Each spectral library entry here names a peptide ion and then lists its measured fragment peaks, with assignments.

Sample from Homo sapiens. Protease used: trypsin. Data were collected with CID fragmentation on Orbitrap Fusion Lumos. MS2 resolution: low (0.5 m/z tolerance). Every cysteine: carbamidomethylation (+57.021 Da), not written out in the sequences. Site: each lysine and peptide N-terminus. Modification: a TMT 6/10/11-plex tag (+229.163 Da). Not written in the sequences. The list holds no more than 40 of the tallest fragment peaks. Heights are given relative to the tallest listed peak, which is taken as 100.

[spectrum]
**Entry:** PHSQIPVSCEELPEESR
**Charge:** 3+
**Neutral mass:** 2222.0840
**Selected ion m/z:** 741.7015
mass  norm. int.  ion
262.2  4  y2
331.3  7
340.3  14  b4++
382.8  10
396.8  26  b5++
445.4  9  b6++
464.4  5  b2
480.9  5
495.0  18  y8++ or b7++
529.4  7  b8-H2O++
538.4  6  b8++
573.3  5
609.4  9  b9-H2O++ or y10-H2O++
617.4  99  y5
618.4  13
637.5  5
679.5  16  b4
683.0  25  b10++
702.4  10
707.5  9  y12-H2O++
716.5  88  y12++
720.6  5
730.5  20  y6
747.5  25  b11++
764.6  4
773.0  5  y13++
790.0  7
791.9  6
792.6  100  b5
804.0  91  b12++
815.5  8
859.6  23  y7
917.1  4  b14++
981.6  9  b15++
988.6  36  y8 or b7
1075.7  5  b8
1148.6  12  y9
1235.6  28  y10
1334.7  4  y11
1431.7  23  y12
Certainty: near certain

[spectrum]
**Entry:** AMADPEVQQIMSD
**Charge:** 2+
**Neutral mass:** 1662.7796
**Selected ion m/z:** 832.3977
mass  norm. int.  ion
352.2  7  y3
432.3  2  b2
465.3  2  y4
472.4  3
501.2  2
503.3  5  b3
536.3  3
593.3  8  y5
600.4  23  b4-H2O
618.4  12  b4
642.9  5
643.7  5
648.1  2
656.9  100
658.1  2
672.4  3
682.4  2
704.4  2  y6-NH3
708.6  2
721.4  19  y6
722.4  49
751.9  2
757.0  3
766.0  29
800.7  3
805.8  2
811.1  5
814.5  6
817.4  3
820.5  6  y7
823.5  8  precursor-H2O++
844.4  6  b6
943.6  35  b7
987.2  4
1046.6  10  y9
1071.6  14  b8
1161.6  5  y10
1169.3  2
1199.7  11  b9
1312.8  27  b10
Certainty: near certain

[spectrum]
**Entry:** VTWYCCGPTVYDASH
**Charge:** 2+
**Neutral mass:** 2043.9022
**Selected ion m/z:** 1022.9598
mass  norm. int.  ion
429.3  11  y4
592.3  32  y5
593.3  16  y5 M+1
616.4  15  b3
669.3  14
718.8  27
779.6  20  b4
780.5  18
798.5  23
939.6  19  b5
940.6  20
946.5  13  y9
959.6  16
979.6  33
991.6  11
999.0  11
1000.5  11
1005.6  67
1006.5  21
1014.6  14
1099.6  25  b6
1100.6  24
1156.6  18  b7
1157.6  29
1267.5  14
1354.7  12  b9
1355.7  24
1430.6  16
1435.8  11  b10-H2O
1436.8  26
1453.8  28  b10
1454.8  74
1616.7  15  b11
1617.8  40
1717.8  26
1731.8  14  b12
1732.9  70
1803.9  59
1872.9  11
1890.9  100
Certainty: near certain